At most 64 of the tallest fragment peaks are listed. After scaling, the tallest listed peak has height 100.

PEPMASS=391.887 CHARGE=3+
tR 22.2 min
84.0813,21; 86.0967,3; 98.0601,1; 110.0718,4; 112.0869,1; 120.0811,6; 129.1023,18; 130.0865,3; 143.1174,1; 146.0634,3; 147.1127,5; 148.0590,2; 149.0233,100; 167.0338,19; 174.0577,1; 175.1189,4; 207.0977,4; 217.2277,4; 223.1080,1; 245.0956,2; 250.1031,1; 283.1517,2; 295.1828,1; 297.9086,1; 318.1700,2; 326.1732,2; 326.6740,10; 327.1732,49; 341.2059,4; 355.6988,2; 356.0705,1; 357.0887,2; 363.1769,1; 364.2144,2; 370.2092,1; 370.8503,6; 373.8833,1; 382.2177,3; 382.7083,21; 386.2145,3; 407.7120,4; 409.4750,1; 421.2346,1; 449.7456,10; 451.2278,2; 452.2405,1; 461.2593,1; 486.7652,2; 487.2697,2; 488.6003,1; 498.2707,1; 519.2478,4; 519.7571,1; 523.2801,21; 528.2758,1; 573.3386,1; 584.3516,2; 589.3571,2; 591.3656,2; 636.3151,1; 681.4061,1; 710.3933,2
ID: KFGNPGERLR
Estimated confidence: very likely
Modifications: none | Calculated monoisotopic mass: 1172.6414 Da | Protein: Probable ATP-dependent RNA helicase DDX17 (Ddx17, Q501J6) | Taxon: Mus musculus | Order not shown by the fragments: P5-L9
Annotated peaks:
m/z 175.1189: y1
m/z 364.2144: y6^2
m/z 421.2346: y7^2
m/z 449.7456: y8^2
m/z 523.2801: y9^2
m/z 710.3933: y6-NH3
m/z 355.6988: y6-NH3^2
m/z 386.2145: precursor-NH3^3
m/z 84.0813: K-NH3 immonium
m/z 86.0967: L/I immonium
m/z 112.0869: R-NH3 immonium
m/z 120.0811: F immonium

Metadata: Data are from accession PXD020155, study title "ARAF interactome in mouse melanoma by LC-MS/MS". organism=Mus musculus. Sample details: strain: NRAS-mutated mouse melanoma cells; material: cultured melanoma cells; medium: HAM F-12 with 10% fetal bovine serum; extract: anti-ARAF immunoprecipitation, on-bead tryptic digest. Digestion: trypsin. Acquired on Q Exactive HF-X with HCD.